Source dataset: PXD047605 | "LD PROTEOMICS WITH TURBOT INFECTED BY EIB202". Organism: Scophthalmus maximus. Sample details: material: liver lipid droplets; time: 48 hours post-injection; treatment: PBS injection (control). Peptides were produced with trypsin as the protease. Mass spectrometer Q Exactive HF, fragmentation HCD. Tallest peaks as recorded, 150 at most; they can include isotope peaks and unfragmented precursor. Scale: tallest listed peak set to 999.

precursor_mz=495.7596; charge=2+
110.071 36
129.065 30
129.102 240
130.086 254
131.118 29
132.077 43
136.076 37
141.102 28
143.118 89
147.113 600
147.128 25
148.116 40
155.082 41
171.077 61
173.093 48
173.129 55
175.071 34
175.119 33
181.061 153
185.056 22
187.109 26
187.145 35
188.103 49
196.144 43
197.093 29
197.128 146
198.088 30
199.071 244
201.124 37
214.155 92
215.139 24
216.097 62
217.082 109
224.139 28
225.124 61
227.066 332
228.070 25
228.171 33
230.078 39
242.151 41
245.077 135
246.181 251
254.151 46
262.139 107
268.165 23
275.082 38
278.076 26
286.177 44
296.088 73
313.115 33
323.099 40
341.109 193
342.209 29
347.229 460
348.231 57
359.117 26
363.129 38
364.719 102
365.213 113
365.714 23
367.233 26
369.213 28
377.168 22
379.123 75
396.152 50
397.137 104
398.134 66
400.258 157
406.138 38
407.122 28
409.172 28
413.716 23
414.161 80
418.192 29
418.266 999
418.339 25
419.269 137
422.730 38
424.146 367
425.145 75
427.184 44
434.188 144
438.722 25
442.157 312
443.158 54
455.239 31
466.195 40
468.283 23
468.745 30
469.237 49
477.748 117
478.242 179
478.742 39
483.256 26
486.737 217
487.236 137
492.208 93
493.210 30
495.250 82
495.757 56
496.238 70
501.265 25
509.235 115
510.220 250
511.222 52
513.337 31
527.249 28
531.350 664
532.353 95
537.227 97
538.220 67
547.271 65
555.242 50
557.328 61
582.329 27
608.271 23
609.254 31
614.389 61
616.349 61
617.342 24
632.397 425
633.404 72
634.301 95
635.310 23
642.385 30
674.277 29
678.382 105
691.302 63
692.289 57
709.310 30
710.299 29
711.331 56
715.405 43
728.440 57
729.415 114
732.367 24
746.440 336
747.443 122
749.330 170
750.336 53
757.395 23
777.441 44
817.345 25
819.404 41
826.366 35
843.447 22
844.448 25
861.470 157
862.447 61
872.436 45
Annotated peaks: y1-H2O at 129.102; y1-NH3 at 130.086; y1 at 147.113; y1 isotope at 148.116; internal AT-H2O at 155.082; internal AT at 173.093; internal TL-CO at 187.145; internal NT-CO at 188.103; internal TL-H2O at 197.128; internal NT-H2O at 198.088; y4-NH3^2+ at 201.124; internal TL at 215.139; internal NT at 216.097; a2 at 217.082; b2-H2O at 227.066; b2-H2O isotope at 228.070; y2-H2O at 228.171; internal DN at 230.078; b2 at 245.077; y2 at 246.181; internal TLA-H2O at 268.165; internal TLA at 286.177; b3-H2O at 341.109; y3 at 347.229; y3 isotope at 348.231; b3 at 359.117; y7-H2O^2+ at 364.719; y7-NH3^2+ at 365.213; y7-NH3^2+ isotope at 365.714; y4-H2O at 400.258; y4 at 418.266; y4 isotope at 419.269; b4-H2O at 442.157; b4-H2O isotope at 443.158; p^2+ at 495.757; y5-H2O at 513.337; y5 at 531.350; y5 isotope at 532.353; b5-H2O at 555.242; y6-H2O at 614.389; y6 at 632.397; y6 isotope at 633.404; y7-NH3 at 729.415; y7 at 746.440; y7 isotope at 747.443; y8-NH3 at 844.448; y8 at 861.470
Top hit: EDNTLATVK, probability 99%
Modified residues: none
Share of listed intensity explained: 54%
Stretches of unproven order: none